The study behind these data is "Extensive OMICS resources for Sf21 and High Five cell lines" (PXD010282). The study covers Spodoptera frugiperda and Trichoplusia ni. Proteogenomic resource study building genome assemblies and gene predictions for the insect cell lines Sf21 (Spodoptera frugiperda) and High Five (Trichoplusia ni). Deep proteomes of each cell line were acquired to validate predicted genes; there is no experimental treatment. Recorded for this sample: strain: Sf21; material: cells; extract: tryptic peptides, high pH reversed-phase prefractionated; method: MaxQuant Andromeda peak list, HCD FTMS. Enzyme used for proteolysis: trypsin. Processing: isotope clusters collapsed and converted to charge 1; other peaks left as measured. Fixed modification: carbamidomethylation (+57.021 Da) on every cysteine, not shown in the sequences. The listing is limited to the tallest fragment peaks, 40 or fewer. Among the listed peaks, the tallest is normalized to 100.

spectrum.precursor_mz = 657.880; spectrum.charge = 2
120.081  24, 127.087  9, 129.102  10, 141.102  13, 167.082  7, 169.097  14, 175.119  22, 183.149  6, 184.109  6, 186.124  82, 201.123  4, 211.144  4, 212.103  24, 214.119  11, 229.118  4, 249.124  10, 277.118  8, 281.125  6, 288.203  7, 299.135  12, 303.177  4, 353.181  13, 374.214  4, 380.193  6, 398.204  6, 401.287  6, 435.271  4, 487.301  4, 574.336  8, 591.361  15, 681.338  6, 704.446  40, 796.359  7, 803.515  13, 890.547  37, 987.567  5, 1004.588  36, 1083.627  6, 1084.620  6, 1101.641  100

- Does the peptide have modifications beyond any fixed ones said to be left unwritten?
  Yes, it bears oxidation to kynurenine on W8.

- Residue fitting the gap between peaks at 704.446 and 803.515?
  Gap: 99.069 | Match: valine (V) | Residue mass: 99.068

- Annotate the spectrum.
  y1 +R = 175.119, y2 +L = 288.203, y3 +L = 401.287, y4 +W(kyn) = 591.361, y5 +L = 704.446, y6 +V = 803.515, y7 +S = 890.547, y8 +N = 1004.588, y9 +P = 1101.641, b2 +NV = 214.119, y4-NH3 = 574.336, y8-NH3 = 987.567, y9-H2O = 1083.627, y9-NH3 = 1084.620, a2 = 186.124, PN-CO internal = 184.109, PN internal = 212.103, PNS-H2O internal = 281.125, PNS internal = 299.135, VPNS internal = 398.204

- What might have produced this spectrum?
  NVPNSVLW(kyn)LLR
Confidence: good

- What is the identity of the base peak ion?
  m/z 1101.641 corresponds to y9, i.e. the last 9 residues (PNSVLWLLR), charge 1+.